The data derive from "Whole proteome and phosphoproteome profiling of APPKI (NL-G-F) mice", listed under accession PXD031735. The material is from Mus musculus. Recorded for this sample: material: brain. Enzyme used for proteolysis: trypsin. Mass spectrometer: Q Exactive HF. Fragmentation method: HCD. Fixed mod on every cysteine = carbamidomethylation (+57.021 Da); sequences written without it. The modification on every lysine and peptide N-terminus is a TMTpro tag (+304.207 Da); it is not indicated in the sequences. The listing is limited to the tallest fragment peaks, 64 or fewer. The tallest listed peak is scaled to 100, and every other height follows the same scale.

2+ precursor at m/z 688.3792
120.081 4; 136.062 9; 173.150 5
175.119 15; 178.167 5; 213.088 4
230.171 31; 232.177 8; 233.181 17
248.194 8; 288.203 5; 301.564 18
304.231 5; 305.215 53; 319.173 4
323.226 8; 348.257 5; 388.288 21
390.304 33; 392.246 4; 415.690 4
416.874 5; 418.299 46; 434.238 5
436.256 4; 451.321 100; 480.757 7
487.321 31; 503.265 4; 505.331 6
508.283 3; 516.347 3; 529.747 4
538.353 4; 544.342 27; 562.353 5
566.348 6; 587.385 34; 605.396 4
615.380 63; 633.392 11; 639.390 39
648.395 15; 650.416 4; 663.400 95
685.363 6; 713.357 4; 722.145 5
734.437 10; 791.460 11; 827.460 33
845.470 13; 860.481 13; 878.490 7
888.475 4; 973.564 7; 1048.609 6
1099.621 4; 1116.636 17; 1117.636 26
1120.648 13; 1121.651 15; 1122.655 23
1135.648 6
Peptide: IS(ph)GAPDK, 0.99
Elemental formula: C45[13C]14H101N10[15N]4O20P
Monoisotopic mass: 1374.7405 Da
Share of listed intensity explained: 57%
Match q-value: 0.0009
Protein's organism: Mus musculus
Fragment matches:
ion	m/z
y1	451.321
y3	663.400
b4-H3PO4	615.380
cleaved tag	305.215
b1	418.299
p-H3PO4++	639.390
b6-H3PO4	827.460
a1	390.304
b2-H3PO4	487.321
b3-H3PO4	544.342
y6-H3PO4	860.481
y5	791.460
y4	734.437
y2	566.348
a4	685.363
b4	713.357
int PD	213.088